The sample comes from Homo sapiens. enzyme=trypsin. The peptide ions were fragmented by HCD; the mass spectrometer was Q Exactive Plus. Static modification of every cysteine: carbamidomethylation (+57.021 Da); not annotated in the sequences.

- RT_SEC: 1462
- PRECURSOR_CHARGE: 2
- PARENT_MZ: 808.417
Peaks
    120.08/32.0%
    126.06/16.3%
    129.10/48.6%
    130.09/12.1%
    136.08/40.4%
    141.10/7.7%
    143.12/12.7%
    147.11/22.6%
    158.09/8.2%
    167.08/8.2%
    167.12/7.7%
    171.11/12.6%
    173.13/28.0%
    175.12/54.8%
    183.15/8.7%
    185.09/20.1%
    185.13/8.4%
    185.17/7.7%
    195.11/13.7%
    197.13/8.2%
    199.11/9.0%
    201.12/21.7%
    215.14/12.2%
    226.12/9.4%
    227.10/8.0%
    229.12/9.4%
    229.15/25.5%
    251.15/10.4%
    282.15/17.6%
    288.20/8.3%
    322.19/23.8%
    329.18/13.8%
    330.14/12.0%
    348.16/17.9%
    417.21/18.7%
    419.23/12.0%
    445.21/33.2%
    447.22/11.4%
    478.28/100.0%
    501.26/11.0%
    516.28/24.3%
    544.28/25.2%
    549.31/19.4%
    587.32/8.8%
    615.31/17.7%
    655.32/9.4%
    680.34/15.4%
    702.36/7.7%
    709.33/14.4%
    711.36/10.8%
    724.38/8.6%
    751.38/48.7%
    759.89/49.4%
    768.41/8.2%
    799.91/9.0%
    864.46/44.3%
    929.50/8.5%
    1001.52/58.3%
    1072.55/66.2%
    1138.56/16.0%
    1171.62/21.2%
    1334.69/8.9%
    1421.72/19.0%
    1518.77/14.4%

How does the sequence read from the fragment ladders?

Taking the precursor at m/z 808.417 with its charge of 2+, we get a neutral mass of 1614.819 Da.

y ions: C-terminus first, starting mass water plus a proton (19.018):
y1 175.12: +156.10 = R
y? 478.28: +303.16 = possibly F + R (order not shown)
y? 680.34: +202.06 = possibly A + M, or D + S (order not shown)
y? 751.38: +71.04 = A
y? 864.46: +113.08 = L/I
y? 1001.52: +137.06 = H
y? 1072.55: +71.03 = A
y? 1171.62: +99.07 = V
y? 1334.69: +163.07 = Y
y? 1421.72: +87.03 = S
y? 1518.77: +97.05 = P
From the last y ion to the whole peptide (MH+): 97.06 = P

b-ion series, N-terminus onward, starting at 1.007 (a proton):
b2 195.11: +194.10 = tentatively P + P
b3 282.15: +87.04 = S
b4 445.21: +163.06 = Y
b5 544.28: +99.07 = V
b6 615.31: +71.03 = A
b? 1138.56: +523.25 = a gap (residues unknown)

Partial sequence: PPSYVAHLA<gap 202.06><gap 303.16>R. Leu and Ile weigh the same, so both are written L.

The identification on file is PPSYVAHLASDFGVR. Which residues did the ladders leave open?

202.06 Da is SD, whose residues add up to 202.059.
303.16 Da is FGV, whose residues add up to 303.158.
Total: 1614.815 Da calculated, 1614.819 Da from the precursor.

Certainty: 99%
Peak assignments: 175.12 y1, 478.28 y4, 680.34 y6, 751.38 y7, 864.46 y8, 1001.52 y9, 501.26 y9 2+, 1072.55 y10, 1171.62 y11, 1334.69 y12, 1421.72 y13, 711.36 y13 2+, 1518.77 y14, 759.89 y14 2+, 195.11 b2, 282.15 b3, 445.21 b4, 544.28 b5, 615.31 b6, 1138.56 b11, 158.09 y1-NH3, 702.36 y13-H2O 2+, 167.12 a2, 417.21 a4, 516.28 a5, 587.32 a6, 799.91 precursor-NH3 2+, 143.12 int(VA-CO), 167.08 int(PS-H2O), 171.11 int(VA), 185.09 int(PS), 185.13 int(LA), 251.15 int(HL), 322.19 int(AHL), 330.14 int(PSY-H2O), 348.16 int(PSY), 447.22 int(PSYV), 655.32 int(PSYVAH), 120.08 F immonium, 136.08 Y immonium